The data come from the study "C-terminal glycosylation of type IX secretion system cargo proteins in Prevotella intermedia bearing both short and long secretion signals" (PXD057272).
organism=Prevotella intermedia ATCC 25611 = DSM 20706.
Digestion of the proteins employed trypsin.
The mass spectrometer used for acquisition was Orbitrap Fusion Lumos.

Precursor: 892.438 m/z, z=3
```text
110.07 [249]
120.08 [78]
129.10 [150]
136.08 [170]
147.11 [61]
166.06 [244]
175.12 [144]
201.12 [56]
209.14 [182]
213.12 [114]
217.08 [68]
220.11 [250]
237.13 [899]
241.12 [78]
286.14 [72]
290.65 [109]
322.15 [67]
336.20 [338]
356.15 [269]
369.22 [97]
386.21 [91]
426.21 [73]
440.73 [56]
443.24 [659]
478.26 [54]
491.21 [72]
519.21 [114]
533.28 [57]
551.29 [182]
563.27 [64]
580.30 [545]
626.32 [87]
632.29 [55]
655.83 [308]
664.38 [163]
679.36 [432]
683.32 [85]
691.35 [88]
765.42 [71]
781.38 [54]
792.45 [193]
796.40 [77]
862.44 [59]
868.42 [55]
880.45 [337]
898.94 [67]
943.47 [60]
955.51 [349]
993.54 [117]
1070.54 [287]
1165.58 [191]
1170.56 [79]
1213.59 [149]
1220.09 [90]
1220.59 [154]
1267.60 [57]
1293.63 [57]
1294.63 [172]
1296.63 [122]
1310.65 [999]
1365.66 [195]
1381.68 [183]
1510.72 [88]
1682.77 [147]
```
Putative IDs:
#1 VHVGSALTDLGDEAPE[+14.0157]DYIVHGPNR, 0.90
Cleavages seen: 19 of 24; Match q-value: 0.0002; From protein: Cell shape-determining protein MreB (mreB, A0A0S3ULS5); Location: 225-249; Protein's organism: Prevotella intermedia; Precursor neutral mass: 2674.292 Da
Matched peaks:
```text
110.07 [249] "imm(H)"
120.08 [78] "?"
129.10 [150] "?"
136.08 [170] "imm(Y)"
147.11 [61] "?"
166.06 [244] "?"
175.12 [144] "y1+"
201.12 [56] "?"
209.14 [182] "a2+"
213.12 [114] "PE[+14.0157]-CO internal"
217.08 [68] "TD internal"
220.11 [250] "?"
237.13 [899] "b2+"
241.12 [78] "PE[+14.0157] internal"
286.14 [72] "DLG internal"
290.65 [109] "y5++"
322.15 [67] "?"
336.20 [338] "b3+"
356.15 [269] "PE[+14.0157]D internal"
369.22 [97] "?"
386.21 [91] "y3+"
426.21 [73] "y4-NH3+"
440.73 [56] "b9++"
443.24 [659] "y4+"
478.26 [54] "y8++"
491.21 [72] "?"
519.21 [114] "PE[+14.0157]DY internal"
533.28 [57] "b6-H2O+"
551.29 [182] "b6+"
563.27 [64] "y5-NH3+"
580.30 [545] "y5+"
626.32 [87] "?"
632.29 [55] "PE[+14.0157]DYI internal"
655.83 [308] "y11++"
664.38 [163] "b7+"
679.36 [432] "y6+"
683.32 [85] "?"
691.35 [88] "y12++"
765.42 [71] "b8+"
781.38 [54] "?"
792.45 [193] "y7+"
796.40 [77] "?"
862.44 [59] "b9-H2O+"
868.42 [55] "?"
880.45 [337] "b9+"
898.94 [67] "?"
943.47 [60] "?"
955.51 [349] "y8+"
993.54 [117] "b10+"
1070.54 [287] "y9+"
1165.58 [191] "b12+"
1170.56 [79] "y22++"
1213.59 [149] "y10+"
1220.09 [90] "y23++"
1220.59 [154] "y23++ 13C"
1267.60 [57] "?"
1293.63 [57] "y11-NH3+"
1294.63 [172] "b13+"
1296.63 [122] "?"
1310.65 [999] "y11+"
1365.66 [195] "b14+"
1381.68 [183] "y12+"
1510.72 [88] "y13+"
1682.77 [147] "y15+"
```